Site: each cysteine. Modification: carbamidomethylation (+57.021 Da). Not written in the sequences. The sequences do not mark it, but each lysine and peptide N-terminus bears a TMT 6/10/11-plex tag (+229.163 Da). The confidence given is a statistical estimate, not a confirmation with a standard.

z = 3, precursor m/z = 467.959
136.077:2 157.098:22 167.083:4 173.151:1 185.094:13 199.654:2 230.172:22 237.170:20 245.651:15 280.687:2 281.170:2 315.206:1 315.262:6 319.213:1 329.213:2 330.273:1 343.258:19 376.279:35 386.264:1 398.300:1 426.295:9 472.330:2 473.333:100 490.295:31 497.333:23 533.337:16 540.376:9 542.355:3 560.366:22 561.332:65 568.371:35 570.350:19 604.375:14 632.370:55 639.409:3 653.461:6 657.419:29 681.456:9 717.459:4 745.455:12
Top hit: LM[+15.9949]AALPSPK (99%)
Modified residues: oxidation on M2 | Molecular formula: C58[13C]8H114N12[15N]2O16S | Calculated monoisotopic mass: 1400.8467 Da | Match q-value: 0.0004 | Taxon: Desulfitobacterium hafniense | Residues whose order the peaks leave open: none
Peak assignments:
157.098 int. PS-28
167.083 int. PS-18
185.094 int. PS
230.172 whole tag
237.170 y2^2
280.687 y3^2
315.262 a1
329.213 y4^2
343.258 b1
376.279 y1
426.295 b2-64
473.333 y2
490.295 b2
497.333 b3-64
533.337 a3
542.355 y3-18
560.366 y3
561.332 b3
568.371 b4-64
604.375 a4
632.370 b4
639.409 y4-18
657.419 y4
681.456 b5-64
717.459 a5
745.455 b5

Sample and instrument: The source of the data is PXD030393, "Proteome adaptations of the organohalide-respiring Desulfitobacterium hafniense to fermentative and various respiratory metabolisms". The sample was sourced from Desulfitobacterium hafniense DCB-2. Conditions of this sample: strain: DCB-2; material: cells; extract: OFF-Gel peptide fraction; fraction: 12. Cleavage enzyme: trypsin. Instrument and fragmentation method: Orbitrap Fusion Lumos, HCD.